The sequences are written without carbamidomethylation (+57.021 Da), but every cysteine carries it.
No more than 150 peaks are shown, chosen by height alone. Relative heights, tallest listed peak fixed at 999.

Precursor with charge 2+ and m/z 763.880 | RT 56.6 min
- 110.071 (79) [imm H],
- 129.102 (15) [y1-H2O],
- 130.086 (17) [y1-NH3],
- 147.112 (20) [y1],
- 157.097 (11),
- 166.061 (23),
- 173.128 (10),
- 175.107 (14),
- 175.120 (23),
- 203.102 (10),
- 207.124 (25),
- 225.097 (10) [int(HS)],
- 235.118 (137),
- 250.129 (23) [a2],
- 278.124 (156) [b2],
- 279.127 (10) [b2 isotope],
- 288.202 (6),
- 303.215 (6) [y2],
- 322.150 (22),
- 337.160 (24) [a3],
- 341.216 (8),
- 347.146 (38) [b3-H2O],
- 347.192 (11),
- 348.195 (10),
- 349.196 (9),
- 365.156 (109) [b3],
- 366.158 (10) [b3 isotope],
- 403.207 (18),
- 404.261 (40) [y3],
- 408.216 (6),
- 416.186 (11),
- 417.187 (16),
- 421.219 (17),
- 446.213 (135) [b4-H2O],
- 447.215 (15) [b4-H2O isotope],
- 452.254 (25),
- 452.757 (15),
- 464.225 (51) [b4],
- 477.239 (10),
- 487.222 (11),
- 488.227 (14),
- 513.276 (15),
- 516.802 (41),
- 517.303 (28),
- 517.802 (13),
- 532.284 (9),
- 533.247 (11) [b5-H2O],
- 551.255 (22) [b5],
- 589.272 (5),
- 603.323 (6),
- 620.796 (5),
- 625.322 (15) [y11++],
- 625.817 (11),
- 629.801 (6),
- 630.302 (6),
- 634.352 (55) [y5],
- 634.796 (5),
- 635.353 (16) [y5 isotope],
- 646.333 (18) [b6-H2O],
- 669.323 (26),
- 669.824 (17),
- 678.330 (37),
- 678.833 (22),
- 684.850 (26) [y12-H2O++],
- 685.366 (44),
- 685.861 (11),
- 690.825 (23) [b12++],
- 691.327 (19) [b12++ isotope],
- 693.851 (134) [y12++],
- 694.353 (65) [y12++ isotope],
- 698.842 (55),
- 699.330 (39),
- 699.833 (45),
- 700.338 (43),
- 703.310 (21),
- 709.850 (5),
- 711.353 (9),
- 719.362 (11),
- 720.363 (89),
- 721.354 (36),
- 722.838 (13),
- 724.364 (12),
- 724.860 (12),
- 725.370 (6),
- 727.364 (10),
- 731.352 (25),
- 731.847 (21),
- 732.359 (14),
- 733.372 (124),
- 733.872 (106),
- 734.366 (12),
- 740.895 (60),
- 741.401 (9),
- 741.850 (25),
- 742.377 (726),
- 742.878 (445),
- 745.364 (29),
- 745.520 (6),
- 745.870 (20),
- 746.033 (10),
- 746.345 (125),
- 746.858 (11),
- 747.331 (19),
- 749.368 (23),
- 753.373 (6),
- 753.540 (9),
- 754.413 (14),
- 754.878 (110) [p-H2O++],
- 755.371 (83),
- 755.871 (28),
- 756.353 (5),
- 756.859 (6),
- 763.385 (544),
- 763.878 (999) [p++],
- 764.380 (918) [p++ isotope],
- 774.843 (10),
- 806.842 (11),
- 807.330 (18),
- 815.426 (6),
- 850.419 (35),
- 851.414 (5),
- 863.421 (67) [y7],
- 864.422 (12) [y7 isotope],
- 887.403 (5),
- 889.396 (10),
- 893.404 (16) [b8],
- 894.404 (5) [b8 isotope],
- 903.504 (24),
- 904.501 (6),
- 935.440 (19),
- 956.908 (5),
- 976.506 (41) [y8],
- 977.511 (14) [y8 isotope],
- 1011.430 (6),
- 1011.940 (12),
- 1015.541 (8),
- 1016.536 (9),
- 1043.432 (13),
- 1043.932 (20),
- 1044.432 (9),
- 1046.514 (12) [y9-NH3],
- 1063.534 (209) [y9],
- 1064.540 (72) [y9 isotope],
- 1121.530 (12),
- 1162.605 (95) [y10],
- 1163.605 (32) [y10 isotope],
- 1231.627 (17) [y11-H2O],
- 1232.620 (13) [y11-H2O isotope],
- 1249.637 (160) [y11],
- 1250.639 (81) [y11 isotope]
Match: [Carbamyl]-PHSVSLNDTETRK
Probability correct: 0.99
Elemental formula: C62H103N21O24 | Bonds covered: 10 of 12 | Source protein: Vesicle-associated membrane protein-associated protein A (VAPA, Q9P0L0) | Residues: 162-174 | Taxon: Homo sapiens | Order taken from the database: N7-D8, T9-E10

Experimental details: Sample from Homo sapiens. Sample details: material: cell line; strain: 59M. Protease: trypsin. Fragmentation method: HCD.